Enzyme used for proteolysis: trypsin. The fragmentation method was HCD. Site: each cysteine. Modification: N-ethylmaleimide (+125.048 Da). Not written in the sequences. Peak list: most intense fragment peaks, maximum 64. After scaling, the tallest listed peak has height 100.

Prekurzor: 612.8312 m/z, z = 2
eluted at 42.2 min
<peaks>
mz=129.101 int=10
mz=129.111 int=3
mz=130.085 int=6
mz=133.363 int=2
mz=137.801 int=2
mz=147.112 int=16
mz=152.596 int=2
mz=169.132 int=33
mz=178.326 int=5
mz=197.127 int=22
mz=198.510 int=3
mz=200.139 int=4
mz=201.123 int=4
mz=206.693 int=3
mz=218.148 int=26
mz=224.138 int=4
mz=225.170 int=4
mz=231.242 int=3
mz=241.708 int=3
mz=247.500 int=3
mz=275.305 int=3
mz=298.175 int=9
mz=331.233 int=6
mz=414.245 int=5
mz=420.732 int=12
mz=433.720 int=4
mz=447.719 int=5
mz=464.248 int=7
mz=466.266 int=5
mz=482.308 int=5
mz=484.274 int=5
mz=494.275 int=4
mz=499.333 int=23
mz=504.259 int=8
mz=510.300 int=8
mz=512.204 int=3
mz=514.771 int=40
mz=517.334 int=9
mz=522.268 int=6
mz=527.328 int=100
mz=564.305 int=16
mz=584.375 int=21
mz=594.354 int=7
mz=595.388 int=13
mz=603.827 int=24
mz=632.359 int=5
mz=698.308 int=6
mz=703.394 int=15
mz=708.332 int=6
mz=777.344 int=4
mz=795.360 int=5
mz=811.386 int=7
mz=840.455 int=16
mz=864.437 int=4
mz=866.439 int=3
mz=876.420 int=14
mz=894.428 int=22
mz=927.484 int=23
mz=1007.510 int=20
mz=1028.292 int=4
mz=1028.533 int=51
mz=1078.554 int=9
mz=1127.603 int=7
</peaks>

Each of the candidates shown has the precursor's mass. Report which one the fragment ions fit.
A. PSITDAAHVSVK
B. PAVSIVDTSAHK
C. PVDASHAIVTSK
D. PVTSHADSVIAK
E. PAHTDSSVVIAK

It's D: PVTSHADSVIAK.

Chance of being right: 0.99
Ion assignments: 147.112 y1 | 218.148 y2 | 331.233 y3 | 517.334 y5 | 632.359 y6 | 703.394 y7 | 840.455 y8 | 420.732 y8^2+ | 927.484 y9 | 464.248 y9^2+ | 1028.533 y10 | 514.771 y10^2+ | 1127.603 y11 | 564.305 y11^2+ | 197.127 b2 | 298.175 b3 | 522.268 b5 | 708.332 b7 | 795.360 b8 | 894.428 b9 | 447.719 b9^2+ | 1007.510 b10 | 504.259 b10^2+ | 1078.554 b11 | 129.101 y1-H2O | 130.085 y1-NH3 | 200.139 y2-H2O | 201.123 y2-NH3 | 777.344 b8-H2O | 876.420 b9-H2O | 169.132 a2 | 866.439 a9 | 603.827 p-H2O^2+